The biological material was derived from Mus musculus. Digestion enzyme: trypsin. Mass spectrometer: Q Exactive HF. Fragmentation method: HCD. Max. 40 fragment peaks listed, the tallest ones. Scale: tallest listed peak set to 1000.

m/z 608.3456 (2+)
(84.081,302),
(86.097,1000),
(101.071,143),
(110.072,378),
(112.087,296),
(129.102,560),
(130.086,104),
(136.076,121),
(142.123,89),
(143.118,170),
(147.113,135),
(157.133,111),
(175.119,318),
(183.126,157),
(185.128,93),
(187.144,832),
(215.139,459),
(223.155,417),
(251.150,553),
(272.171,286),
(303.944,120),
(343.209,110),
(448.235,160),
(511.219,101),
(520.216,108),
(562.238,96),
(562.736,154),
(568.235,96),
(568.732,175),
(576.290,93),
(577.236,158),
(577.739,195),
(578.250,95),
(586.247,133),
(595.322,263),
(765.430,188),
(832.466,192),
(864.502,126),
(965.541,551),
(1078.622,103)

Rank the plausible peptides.
HLTVGLPPEPR
Confidence: almost certain

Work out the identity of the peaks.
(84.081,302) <?>,
(86.097,1000) <Imm-L/I>,
(101.071,143) <?>,
(110.072,378) <Imm-H>,
(112.087,296) <Imm-R-17>,
(129.102,560) <?>,
(130.086,104) <?>,
(136.076,121) <?>,
(142.123,89) <?>,
(143.118,170) <?>,
(147.113,135) <?>,
(157.133,111) <?>,
(175.119,318) <y1>,
(183.126,157) <?>,
(185.128,93) <?>,
(187.144,832) <int(LT-28)>,
(215.139,459) <int(LT)>,
(223.155,417) <a2>,
(251.150,553) <b2>,
(272.171,286) <y2>,
(303.944,120) <?>,
(343.209,110) <?>,
(448.235,160) <?>,
(511.219,101) <?>,
(520.216,108) <?>,
(562.238,96) <?>,
(562.736,154) <?>,
(568.235,96) <?>,
(568.732,175) <?>,
(576.290,93) <?>,
(577.236,158) <?>,
(577.739,195) <?>,
(578.250,95) <?>,
(586.247,133) <?>,
(595.322,263) <y5>,
(765.430,188) <y7>,
(832.466,192) <?>,
(864.502,126) <y8>,
(965.541,551) <y9>,
(1078.622,103) <y10>

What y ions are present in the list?
y1, y2, y5, y7, y8, y9 and y10.